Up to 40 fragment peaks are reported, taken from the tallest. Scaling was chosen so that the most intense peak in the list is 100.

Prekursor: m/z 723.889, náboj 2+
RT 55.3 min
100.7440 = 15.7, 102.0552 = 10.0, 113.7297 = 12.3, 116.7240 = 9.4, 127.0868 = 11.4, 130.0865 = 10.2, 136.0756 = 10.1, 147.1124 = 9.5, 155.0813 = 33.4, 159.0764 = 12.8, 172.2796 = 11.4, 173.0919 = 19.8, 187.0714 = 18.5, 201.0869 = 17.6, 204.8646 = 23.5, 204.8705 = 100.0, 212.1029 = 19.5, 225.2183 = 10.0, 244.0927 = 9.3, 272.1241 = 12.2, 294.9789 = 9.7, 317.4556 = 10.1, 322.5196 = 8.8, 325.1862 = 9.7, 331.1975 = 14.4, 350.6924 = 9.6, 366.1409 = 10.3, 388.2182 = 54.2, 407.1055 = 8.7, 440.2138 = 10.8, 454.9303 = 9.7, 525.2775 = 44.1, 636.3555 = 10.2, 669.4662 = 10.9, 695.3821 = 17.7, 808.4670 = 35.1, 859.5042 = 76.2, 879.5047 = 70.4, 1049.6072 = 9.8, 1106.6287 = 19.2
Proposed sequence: DAGPGGLALAVHGPSK - 99%
Mods: none | Theoretical neutral mass: 1445.7627 Da | Bonds covered: 11 of 15 | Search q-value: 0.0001 | Order taken from the database: D1-A2, G6-L7, A10-V11, P14-S15
Fragment assignments: {"130.0865": "y1-NH3", "147.1124": "y1", "159.0764": "a2", "187.0714": "b2", "212.1029": "int. GPG", "244.0927": "b3", "325.1862": "int. PGGL", "331.1975": "y3", "388.2182": "y4", "525.2775": "y5", "695.3821": "y7", "808.4670": "y8", "879.5047": "y9", "1049.6072": "y11", "1106.6287": "y12"}

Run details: Cleaved with trypsin. Data were collected on Q Exactive.